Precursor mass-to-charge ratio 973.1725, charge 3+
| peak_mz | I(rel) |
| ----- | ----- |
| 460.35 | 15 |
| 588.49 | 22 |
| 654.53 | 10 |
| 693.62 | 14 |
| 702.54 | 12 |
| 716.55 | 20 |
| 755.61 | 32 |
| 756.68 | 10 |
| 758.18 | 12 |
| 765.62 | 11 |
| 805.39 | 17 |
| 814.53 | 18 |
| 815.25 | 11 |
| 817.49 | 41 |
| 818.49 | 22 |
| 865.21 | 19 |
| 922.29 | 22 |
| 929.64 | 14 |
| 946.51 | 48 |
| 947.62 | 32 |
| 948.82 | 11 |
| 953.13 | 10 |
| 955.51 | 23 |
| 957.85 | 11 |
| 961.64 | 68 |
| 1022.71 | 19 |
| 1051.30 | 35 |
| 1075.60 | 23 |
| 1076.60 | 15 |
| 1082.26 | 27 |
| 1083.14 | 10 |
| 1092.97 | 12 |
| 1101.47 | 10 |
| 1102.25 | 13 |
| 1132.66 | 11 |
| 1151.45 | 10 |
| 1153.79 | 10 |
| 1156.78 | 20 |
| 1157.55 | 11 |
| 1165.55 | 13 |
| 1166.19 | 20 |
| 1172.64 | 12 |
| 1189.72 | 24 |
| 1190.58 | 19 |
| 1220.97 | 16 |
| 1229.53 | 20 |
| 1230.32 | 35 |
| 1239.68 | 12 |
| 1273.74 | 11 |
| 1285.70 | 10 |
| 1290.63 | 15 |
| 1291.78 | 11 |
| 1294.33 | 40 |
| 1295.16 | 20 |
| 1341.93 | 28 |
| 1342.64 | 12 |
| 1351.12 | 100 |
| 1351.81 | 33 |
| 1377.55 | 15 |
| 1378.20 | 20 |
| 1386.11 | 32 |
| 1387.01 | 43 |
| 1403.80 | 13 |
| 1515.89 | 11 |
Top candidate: KIVVVDTPGIFDTELTNEETQQEIAK - 99%
Elemental formula: C128H209N31O46
Calculated monoisotopic mass: 2916.4968 Da
Precursor mass error: -0.4 ppm
Matched intensity: 60%
Species: Magallana gigas
Precursor neutral mass: 2916.496 Da
Residues whose order the peaks leave open: K1-V4, V5-D6, P8-I10, F11-T13, A25-K26
Fragment ions: y4 at 460.35, y5 at 588.49, b6 at 654.53, b13^2 at 693.62, y12^2 at 702.54, y6 at 716.55, b7 at 755.61, b7 isotope at 756.68, b14^2 or y13-H2O^2 at 758.18, b15^2 at 814.53, y7 or y14^2 at 817.49, b16^2 at 865.21, b17^2 at 922.29, y8 at 946.51, y8 isotope at 947.62, b10 at 1022.71, b19^2 at 1051.30, y9 at 1075.60, y9 isotope at 1076.60, y19^2 at 1082.26, y20^2 at 1132.66, b21-H2O^2 at 1156.78, y10-NH3 at 1172.64, y10 at 1189.72, y10 isotope at 1190.58, b22-H2O^2 at 1220.97, y22^2 at 1239.68, y11-NH3 at 1273.74, y11 at 1290.63, y11 isotope at 1291.78, b23^2 at 1294.33, b24-H2O^2 at 1341.93, b24^2 at 1351.12, b25-H2O^2 at 1377.55, y12 at 1403.80, y13-NH3 at 1515.89

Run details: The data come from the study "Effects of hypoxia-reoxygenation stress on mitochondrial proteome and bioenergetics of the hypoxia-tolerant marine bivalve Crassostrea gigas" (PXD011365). Sample origin: Magallana gigas. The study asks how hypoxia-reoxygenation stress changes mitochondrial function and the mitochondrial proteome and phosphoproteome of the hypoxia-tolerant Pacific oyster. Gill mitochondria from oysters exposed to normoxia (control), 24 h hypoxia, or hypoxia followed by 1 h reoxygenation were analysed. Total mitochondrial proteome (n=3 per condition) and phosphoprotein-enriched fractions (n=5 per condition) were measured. Proteins were proteolysed with trypsin. Fragment tolerance: 0.5 m/z.